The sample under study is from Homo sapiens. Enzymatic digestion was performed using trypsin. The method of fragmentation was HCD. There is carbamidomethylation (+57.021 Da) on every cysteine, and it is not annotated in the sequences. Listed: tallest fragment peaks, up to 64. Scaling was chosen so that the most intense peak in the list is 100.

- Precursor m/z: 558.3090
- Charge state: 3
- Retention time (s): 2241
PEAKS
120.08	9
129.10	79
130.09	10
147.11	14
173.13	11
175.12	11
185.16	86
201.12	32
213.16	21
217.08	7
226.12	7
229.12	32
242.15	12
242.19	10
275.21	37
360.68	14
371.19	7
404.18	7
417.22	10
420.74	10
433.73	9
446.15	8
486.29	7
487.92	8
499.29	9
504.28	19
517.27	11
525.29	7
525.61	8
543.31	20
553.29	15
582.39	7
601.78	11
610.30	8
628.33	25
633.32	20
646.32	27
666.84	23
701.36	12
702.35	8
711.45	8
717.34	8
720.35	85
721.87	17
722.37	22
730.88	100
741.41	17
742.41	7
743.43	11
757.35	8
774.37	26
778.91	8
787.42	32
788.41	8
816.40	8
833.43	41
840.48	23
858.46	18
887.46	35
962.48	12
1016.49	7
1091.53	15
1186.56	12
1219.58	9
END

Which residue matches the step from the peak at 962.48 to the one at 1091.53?
With a residue mass of 129.04, glutamate (E) matches the gap of 129.05.

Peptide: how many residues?
It contains 14 residues.

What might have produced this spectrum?
VIKLQEELSENDKK (prob. 99%)

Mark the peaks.
129.10: y1-H2O | 130.09: y1-NH3 | 147.11: y1 | 173.13: int. LS-CO | 185.16: a2 | 201.12: int. LS | 213.16: b2 | 217.08: int. SE | 242.15: int. LQ | 242.19: int. IK | 275.21: y2 | 360.68: y6^2+ | 371.19: int. LQE | 417.22: y7^2+ | 420.74: b7^2+ | 499.29: int. KLQE | 504.28: y4 | 525.29: y13^3+ | 525.61: y13^3+ isotope | 582.39: b5 | 601.78: y10-NH3^2+ | 633.32: y5 | 666.84: y11^2+ | 702.35: y6-H2O | 720.35: y6 | 721.87: y12-H2O^2+ | 722.37: y12-NH3^2+ | 730.88: y12^2+ | 778.91: y13-NH3^2+ | 787.42: y13^2+ | 816.40: y7-NH3 | 833.43: y7 | 840.48: b7 | 962.48: y8 | 1091.53: y9 | 1219.58: y10